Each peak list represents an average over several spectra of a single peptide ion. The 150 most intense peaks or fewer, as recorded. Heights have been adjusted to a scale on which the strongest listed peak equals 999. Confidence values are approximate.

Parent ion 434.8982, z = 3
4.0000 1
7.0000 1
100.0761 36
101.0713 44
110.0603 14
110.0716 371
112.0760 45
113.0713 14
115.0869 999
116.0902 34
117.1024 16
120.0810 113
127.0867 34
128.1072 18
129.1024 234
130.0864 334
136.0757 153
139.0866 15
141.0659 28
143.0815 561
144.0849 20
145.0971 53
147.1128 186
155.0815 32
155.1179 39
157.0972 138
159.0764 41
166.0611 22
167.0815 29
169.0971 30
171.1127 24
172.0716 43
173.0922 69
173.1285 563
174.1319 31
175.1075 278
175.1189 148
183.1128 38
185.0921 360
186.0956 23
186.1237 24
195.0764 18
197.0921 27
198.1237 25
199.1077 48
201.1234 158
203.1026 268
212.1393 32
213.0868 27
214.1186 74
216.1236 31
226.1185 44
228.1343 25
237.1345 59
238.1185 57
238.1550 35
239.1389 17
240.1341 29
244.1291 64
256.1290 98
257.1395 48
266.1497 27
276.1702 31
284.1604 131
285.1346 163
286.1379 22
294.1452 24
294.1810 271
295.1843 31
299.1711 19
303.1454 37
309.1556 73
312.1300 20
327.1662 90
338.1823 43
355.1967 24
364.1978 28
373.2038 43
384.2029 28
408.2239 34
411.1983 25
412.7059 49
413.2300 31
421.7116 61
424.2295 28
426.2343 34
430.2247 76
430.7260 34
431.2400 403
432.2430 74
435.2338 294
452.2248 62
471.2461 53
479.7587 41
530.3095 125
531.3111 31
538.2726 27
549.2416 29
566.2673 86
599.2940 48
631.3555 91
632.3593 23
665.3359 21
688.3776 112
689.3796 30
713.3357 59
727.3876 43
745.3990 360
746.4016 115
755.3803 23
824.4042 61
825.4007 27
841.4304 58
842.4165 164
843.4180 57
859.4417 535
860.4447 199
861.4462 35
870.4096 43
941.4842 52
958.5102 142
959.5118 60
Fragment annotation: y1 = 147.1128, y2 = 294.1810, y3 = 431.2400, y3++ = 216.1236, y4 = 530.3095, y5 = 631.3555, y6 = 688.3776, y7 = 745.3990, y7++ = 373.2038, y8 = 859.4417, y8++ = 430.2247, y9 = 958.5102, y9++ = 479.7587, b2 = 143.0815, b3 = 244.1291, y1-H2O = 129.1024, y1-NH3 = 130.0864, y2-H2O = 276.1702, y3-H2O = 413.2300, y7-H2O = 727.3876, y7-H2O++ = 364.1978, y8-H2O = 841.4304, y8-NH3 = 842.4165, y8-NH3++ = 421.7116, y9-NH3 = 941.4842, y9-NH3++ = 471.2461, b3-H2O = 226.1185, b4-H2O = 327.1662, b5-H2O = 426.2343, a2 = 115.0869, internal-GT-H2O = 141.0659, internal-AT-CO = 145.0971, internal-AT-H2O = 155.0815, internal-GT = 159.0764, internal-NG = 172.0716, internal-AT = 173.0922, internal-TV-CO = 173.1285, internal-TT-CO = 175.1075, internal-TV-H2O = 183.1128, internal-TT-H2O = 185.0921, internal-VN-CO = 186.1237, internal-TV = 201.1234, internal-TT = 203.1026, internal-VN = 214.1186, internal-VH = 237.1345, internal-HF-CO = 257.1395, internal-HF = 285.1346, internal-TVH = 338.1823, internal-VHF = 384.2029, H immonium = 110.0716, F immonium = 120.0810, a2 isotope = 116.0902, b2 isotope = 144.0849, internal-TV-CO isotope = 174.1319, internal-TT-H2O isotope = 186.0956, internal-HF isotope = 286.1379, y2 isotope = 295.1843, y8++ isotope = 430.7260, y3 isotope = 432.2430, y4 isotope = 531.3111, y5 isotope = 632.3593, y6 isotope = 689.3796, y7 isotope = 746.4016, y8-NH3 isotope = 843.4180, y8 isotope = 860.4447, y8 2nd isotope = 861.4462, y9 isotope = 959.5118
Rank 1: AATTVNGGTVHFK
Assignment confidence: very high, 99%
Elemental formula: C57H91N17O18; Matched intensity: 78%; Bond coverage: 11 of 12; Protein match: Type-1 fimbrial protein, A chain (fimA, P04128); Protein positions: 24-36

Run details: The sample was taken from Escherichia coli. Tandem mass spectra were obtained by HCD.